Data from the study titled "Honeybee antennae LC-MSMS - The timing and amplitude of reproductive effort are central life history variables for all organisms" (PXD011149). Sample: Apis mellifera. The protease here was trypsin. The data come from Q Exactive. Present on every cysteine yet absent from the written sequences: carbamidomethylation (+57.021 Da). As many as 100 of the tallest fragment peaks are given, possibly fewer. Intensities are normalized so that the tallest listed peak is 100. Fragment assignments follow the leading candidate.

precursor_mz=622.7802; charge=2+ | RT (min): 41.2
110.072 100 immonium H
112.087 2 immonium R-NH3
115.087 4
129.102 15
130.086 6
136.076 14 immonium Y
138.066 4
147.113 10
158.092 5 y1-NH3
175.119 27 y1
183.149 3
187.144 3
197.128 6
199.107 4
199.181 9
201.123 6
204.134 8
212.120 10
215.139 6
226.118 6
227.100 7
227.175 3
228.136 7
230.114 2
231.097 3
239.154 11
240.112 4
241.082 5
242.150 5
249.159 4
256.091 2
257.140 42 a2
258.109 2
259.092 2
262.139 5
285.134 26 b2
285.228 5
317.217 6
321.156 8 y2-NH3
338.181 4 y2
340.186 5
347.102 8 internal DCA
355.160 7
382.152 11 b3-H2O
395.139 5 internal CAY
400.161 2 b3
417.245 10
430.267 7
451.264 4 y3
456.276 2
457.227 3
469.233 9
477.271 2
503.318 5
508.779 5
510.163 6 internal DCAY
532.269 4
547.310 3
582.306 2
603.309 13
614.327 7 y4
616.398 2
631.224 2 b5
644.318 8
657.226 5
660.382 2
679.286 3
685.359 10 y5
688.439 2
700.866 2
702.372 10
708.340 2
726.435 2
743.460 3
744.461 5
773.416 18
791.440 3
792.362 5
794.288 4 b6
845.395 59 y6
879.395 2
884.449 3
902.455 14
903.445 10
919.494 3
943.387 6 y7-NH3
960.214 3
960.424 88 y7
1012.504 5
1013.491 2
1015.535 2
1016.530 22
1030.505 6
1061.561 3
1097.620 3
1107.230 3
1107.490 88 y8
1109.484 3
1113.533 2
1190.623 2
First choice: HFDCAYIYR (confidence 0.99)
Calculated monoisotopic mass: 1243.5444 Da
Mass error: +1.1 ppm
Intensity explained: 56%
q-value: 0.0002
Protein: tRNA (guanine(26)-N(2))-dimethyltransferase (LOC552018, A0A7M7GNJ2)
Location: 563-571
Protein's organism: Apis mellifera
Observed mass: 1243.546 Da
Residues the ladder does not order: none